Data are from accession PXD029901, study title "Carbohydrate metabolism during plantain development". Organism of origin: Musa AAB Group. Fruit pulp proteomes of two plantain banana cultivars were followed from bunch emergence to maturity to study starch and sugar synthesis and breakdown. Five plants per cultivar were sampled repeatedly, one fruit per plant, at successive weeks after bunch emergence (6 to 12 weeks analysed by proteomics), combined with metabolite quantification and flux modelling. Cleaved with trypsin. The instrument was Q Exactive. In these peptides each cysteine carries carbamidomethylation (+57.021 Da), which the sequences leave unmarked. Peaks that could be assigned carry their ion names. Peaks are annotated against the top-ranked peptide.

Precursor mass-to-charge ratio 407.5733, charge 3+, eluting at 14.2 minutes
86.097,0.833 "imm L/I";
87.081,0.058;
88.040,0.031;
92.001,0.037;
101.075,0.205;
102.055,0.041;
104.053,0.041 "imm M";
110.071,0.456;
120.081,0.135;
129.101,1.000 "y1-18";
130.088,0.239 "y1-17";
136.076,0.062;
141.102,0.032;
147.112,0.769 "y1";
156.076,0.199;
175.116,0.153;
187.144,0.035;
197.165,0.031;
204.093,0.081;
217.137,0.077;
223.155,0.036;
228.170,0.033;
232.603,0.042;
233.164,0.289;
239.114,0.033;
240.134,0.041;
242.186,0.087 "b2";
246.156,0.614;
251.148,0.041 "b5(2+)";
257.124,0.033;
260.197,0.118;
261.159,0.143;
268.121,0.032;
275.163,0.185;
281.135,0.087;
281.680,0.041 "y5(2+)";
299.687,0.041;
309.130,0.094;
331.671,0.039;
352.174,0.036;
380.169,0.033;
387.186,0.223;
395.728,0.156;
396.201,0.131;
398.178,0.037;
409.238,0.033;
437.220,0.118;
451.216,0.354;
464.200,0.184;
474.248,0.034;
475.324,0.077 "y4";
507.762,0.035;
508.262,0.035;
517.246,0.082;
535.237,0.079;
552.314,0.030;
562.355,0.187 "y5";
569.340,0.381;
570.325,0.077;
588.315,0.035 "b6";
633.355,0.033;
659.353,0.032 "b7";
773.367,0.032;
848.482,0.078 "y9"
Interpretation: KLMAGSASTVKK
Conf.: 99%
Runners-up: none close
Elemental formula: C52H97N15O16S
Monoisotopic mass: 1219.6958 Da
Precursor error: +1.8 ppm
Share of listed intensity explained: 38%
Bond coverage: 7 of 11
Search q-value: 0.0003